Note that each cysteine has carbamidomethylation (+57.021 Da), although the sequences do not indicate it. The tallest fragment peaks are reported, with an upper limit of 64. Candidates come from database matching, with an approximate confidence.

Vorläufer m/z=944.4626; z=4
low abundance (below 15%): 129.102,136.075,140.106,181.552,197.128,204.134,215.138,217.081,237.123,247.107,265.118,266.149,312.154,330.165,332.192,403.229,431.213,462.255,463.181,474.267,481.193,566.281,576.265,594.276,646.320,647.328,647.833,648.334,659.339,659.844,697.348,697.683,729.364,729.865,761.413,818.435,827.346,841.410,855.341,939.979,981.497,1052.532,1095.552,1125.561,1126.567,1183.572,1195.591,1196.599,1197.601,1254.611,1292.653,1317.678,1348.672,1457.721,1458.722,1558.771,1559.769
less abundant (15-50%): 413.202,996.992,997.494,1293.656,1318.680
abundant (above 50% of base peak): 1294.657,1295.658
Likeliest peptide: APGGLSYPAASPTPHAAFLADPVSNMAMAYGSSLAAQGK [probable, 90%]
Elemental formula: C167H256N44O52S2; Calculated monoisotopic mass: 3773.8182 Da; Precursor error: +0.8 ppm; Matched intensity: 26%; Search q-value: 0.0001; Measured neutral mass: 3773.821 Da
Explained peaks: 204.134 (y2) | 332.192 (y3) | 403.229 (y4) | 474.267 (y5) | 761.413 (y8) | 818.435 (y9) | 981.497 (y10) | 1052.532 (y11) | 1183.572 (y12) | 1254.611 (y13) | 646.320 (b7) | 996.992 (b21^2) | 1195.591 (b25^2) | 129.102 (y1-18) | 1457.721 (b16-18) | 729.364 (b16-18^2) | 136.075 (imm Y) | 729.865 (b16-18^2 isotope) | 997.494 (b21^2 isotope) | 1458.722 (b16-18 isotope)
Likely co-fragmented peptide: TDITYPAGFMDVISIDK (2+), giving 217.081 (b2) | 330.165 (b3) | 431.213 (b4) | 462.255 (y4) | 594.276 (b5) | 1292.653 (y12)

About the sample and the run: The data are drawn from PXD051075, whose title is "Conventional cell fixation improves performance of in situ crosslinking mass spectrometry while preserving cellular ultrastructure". Species listed for the study: Escherichia coli and Homo sapiens. Recorded for this sample: strain: A549; material: cells; treatment: 4% formaldehyde fixation; dose: 1 mM labeling reagent; time: 30 min labeling; medium: Ham's F-12K with 10% FBS. Cleaved with trypsin. How were the spectra acquired? On Orbitrap Eclipse, using HCD.